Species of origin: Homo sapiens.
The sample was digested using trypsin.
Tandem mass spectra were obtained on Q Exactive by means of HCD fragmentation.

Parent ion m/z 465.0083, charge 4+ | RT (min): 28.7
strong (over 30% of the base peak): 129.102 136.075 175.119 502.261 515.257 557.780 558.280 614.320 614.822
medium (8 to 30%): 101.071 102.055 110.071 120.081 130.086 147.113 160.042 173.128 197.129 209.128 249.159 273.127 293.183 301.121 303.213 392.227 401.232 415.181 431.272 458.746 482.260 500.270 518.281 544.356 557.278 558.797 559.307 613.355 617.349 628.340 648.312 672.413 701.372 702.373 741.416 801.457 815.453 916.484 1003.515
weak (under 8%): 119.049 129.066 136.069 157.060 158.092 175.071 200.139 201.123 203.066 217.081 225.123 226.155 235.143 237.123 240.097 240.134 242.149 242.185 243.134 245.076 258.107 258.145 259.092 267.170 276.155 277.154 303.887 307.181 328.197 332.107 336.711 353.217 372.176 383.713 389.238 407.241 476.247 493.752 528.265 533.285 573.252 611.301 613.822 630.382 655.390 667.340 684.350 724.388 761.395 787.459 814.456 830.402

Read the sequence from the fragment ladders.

For precursor m/z 465.0083 and charge 4+: neutral mass 1856.004 Da.

Reading the y ions from the C-terminus, with water plus a proton (19.018) as the start:
y1 175.119: +156.101 = R
y2 303.213: +128.094 = K
y3 431.272: +128.059 = Q
y4 544.356: +113.084 = L/I
y5 672.413: +128.057 = Q
y6 801.457: +129.044 = E
y7 916.484: +115.027 = D
y8 1003.515: +87.031 = S
Whole peptide (MH+) minus the last y ion: 853.50 = an unresolved gap

b ladder as read from the N-terminus, with a proton (1.007) as the base:
b2 242.185: +241.178 = a gap, perhaps K + L/I
b4 500.270: +258.085 = a mass that would fit E + E
b5 613.355: +113.085 = L/I
b6 741.416: +128.061 = Q

b 741.416 plus y 1003.515 differs from the neutral mass plus two protons by 113.09 = L/I

Partial sequence: <241.178><258.085>LQLSDEQLQKR. Any L could be I.

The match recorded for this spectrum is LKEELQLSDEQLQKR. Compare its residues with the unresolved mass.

The gap of 241.178 is LK, calculated 241.179.
The gap of 258.085 is EE, calculated 258.085.
Peptide mass: 1856.000 Da (calculated).

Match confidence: 99%
Annotation: [(101.071, "Imm-Q"), (102.055, "Imm-E"), (158.092, "y1-17"), (175.119, "y1"), (242.185, "b2"), (303.213, "y2"), (307.181, "b5(2+)"), (328.197, "y5-17(2+)"), (332.107, "int SDE"), (336.711, "y5(2+)"), (353.217, "b3-18"), (372.176, "int EEL"), (392.227, "y6-18(2+)"), (401.232, "y6(2+)"), (431.272, "y3"), (458.746, "y7(2+)"), (482.260, "b4-18"), (493.752, "y8-17(2+)"), (500.270, "b4"), (502.261, "y8(2+)"), (544.356, "y4"), (613.355, "b5"), (613.822, "y10-18(2+)"), (614.320, "y10-17(2+)"), (614.822, "y10-17(2+) iso1"), (655.390, "y5-17"), (672.413, "y5"), (724.388, "b6-17"), (741.416, "b6"), (801.457, "y6"), (916.484, "y7"), (1003.515, "y8")]